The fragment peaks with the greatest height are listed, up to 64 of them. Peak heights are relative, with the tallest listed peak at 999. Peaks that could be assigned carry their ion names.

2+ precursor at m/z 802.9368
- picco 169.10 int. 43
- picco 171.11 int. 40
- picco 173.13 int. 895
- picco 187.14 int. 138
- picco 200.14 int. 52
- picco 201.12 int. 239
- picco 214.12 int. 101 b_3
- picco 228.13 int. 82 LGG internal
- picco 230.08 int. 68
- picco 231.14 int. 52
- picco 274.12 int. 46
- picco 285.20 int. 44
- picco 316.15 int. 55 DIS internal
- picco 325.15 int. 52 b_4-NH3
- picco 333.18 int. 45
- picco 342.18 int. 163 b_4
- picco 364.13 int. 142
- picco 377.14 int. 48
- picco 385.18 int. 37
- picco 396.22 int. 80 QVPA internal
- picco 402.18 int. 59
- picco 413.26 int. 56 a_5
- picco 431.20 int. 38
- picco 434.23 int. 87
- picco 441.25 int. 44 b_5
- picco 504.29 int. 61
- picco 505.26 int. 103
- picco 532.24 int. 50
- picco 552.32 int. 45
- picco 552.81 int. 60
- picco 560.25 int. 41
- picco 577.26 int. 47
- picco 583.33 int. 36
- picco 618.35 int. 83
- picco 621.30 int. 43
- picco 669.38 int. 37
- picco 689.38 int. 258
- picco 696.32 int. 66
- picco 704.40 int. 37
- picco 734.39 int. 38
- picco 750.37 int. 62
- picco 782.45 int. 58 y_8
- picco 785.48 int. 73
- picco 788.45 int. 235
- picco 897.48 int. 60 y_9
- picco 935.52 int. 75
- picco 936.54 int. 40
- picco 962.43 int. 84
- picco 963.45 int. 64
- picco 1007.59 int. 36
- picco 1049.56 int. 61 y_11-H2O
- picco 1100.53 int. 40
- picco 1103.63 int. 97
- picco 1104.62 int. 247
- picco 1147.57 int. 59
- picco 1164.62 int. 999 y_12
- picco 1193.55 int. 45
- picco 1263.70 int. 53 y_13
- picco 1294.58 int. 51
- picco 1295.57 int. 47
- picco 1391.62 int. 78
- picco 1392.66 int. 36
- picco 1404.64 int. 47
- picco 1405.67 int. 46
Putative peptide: GGVQVPAVDISSSLGGR[Label:13C(6)] - 0.55; else something unlisted - 0.45
Measured neutral mass: 1603.859 Da

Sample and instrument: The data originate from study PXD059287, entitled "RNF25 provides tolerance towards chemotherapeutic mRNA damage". Species sampled: Homo sapiens. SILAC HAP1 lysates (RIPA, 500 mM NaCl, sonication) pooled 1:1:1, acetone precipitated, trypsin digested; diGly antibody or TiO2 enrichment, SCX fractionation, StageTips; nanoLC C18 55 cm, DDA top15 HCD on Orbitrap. Sample details: strain: HAP1; material: cells; dose: 5 µM; time: 4 hours; extract: diGly (ubiquitin remnant) peptide enrichment. Cleavage enzyme: trypsin. MS2 spectra: HCD, acquired on Q Exactive Plus.